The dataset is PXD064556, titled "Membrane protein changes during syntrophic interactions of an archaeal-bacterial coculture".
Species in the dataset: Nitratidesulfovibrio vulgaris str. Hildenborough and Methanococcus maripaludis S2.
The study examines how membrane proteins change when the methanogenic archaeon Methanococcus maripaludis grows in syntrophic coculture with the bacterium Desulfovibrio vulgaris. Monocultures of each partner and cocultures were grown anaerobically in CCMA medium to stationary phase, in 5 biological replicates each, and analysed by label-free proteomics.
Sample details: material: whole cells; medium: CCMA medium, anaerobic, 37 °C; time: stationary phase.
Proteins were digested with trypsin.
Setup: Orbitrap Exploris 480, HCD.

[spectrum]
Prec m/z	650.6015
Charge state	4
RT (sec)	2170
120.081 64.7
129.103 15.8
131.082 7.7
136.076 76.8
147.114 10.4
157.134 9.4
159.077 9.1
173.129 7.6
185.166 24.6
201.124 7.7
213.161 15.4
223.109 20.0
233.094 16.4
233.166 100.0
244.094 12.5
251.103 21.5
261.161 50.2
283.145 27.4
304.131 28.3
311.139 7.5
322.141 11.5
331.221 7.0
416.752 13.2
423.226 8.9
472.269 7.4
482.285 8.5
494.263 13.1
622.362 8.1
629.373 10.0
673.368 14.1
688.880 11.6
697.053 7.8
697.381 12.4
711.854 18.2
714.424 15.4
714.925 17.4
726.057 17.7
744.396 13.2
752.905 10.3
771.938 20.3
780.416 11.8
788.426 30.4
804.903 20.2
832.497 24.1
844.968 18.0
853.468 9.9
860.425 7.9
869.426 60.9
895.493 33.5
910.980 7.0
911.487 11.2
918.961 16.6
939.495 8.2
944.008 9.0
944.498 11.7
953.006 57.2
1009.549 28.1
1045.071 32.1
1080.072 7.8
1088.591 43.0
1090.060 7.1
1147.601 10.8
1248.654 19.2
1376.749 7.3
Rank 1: IFYSALDTLAQKTGEEPLKAFEK
Confidence: 0.99
Formula: C120H187N27O37 | Calculated mass: 2598.3581 Da | Mass error: +7.2 ppm | Matched intensity: 74% | Cleavages seen: 17 of 22 | Source protein: Small ribosomal subunit protein uS7 (rpsG, Q72CI4) | Taxon: Nitratidesulfovibrio vulgaris | Neutral mass: 2598.377 Da | Order not shown by the fragments: I1-F2, G14-E16, P17-L18, F21-E22
Peak assignments: y1 147.114; y3 423.226; y4 494.263; y5 622.362; y7 832.497; y7++ 416.752; y10 1147.601; y11 1248.654; y12 1376.749; y12++ 688.880; y13++ 752.905; y14++ 788.426; y15++ 844.968; y16++ 895.493; y17++ 953.006; y18++ 1009.549; y18+++ 673.368; y19++ 1045.071; y19+++ 697.053; y20++ 1088.591; y20+++ 726.057; y21+++ 780.416; b2 261.161; y1-H2O 129.103; y8-H2O++ 472.269; y13-NH3++ 744.396; y17-H2O++ 944.008; b20-H2O++ 1080.072; a2 233.166; internal-SA-CO 131.082; internal-SA 159.077; internal-YS-CO 223.109; internal-YS-H2O 233.094; internal-YS 251.103; internal-FY-CO 283.145; internal-YSA-H2O 304.131; internal-FY 311.139; internal-YSA 322.141; immonium F 120.081; immonium Y 136.076; y19+++ isotope 697.381